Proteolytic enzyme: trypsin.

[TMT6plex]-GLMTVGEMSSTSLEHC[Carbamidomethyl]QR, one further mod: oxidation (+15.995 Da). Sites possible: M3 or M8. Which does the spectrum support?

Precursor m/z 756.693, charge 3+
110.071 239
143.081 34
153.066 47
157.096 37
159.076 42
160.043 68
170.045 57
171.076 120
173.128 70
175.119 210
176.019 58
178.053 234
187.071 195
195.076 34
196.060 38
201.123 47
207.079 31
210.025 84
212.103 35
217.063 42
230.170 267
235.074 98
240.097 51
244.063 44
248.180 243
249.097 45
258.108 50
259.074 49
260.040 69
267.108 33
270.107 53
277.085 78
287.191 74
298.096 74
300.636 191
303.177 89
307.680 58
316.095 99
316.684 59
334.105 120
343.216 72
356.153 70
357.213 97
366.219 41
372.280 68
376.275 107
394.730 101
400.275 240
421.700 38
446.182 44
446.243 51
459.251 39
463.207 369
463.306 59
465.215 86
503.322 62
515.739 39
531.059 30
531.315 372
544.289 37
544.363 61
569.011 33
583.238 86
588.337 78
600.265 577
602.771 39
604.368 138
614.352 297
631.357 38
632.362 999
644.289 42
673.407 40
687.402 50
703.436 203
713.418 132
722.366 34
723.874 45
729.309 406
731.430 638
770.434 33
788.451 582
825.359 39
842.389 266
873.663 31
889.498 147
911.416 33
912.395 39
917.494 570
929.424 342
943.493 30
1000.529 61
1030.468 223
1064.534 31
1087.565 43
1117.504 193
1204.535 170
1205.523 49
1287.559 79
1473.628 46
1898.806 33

The peptide is [TMT6plex]-GLMTVGEM[Oxidation]SSTSLEHC[Carbamidomethyl]QR; the site is M8. With the modification on M8 there is a fit to b4+ at 632.362, b5+ at 731.430 and b6+ at 788.451; with it on M3 there is not.

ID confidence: confident
Peak annotations:
ion	m/z
b4+	632.36
b5+	731.43
b6+	788.45
y4+	600.27
b7+	917.49
y5+	729.31
b3+	531.32
y3+	463.21
y7+	929.42
b4-H2O+	614.35
whole tag	230.17
y6+	842.39
b2+	400.28
Imm-H	110.07
y8+	1030.47
y1+	175.12
a5+	703.44
int(GE)	187.07
y9+	1117.50
y4++	300.64
y10+	1204.54
a7+	889.50
a4+	604.37
b5-H2O+	713.42
int(GEM[Oxidation])	334.11
int(GEM[Oxidation]-H2O)	316.10
int(M[Oxidation]S)	235.07
y2+	303.18
y4-NH3+	583.24
y7++	465.22
int(EM[Oxidation])	277.09
b1+	287.19
int(HC[Carbamidomethyl])	298.10
y5-H2O++	356.15
int(TV-CO)	173.13
a2+	372.28
a3+	503.32
b8-CH4SO+	1000.53
int(EM[Oxidation]-H2O)	259.07
int(TV)	201.12
y13-CH4SO+	1473.63
int(EH-H2O)	249.10
y3-NH3+	446.18
b9-CH4SO+	1087.57
int(M[Oxidation]S-H2O)	217.06
int(GE-CO)	159.08
y10++	602.77
y6-NH3+	825.36
y8++	515.74
y7-NH3+	912.40
y6++	421.70
int(VG)	157.10
y7-H2O+	911.42
b6-H2O+	770.43
int(EH)	267.11
int(M[Oxidation]S-CO)	207.08
b8+	1064.53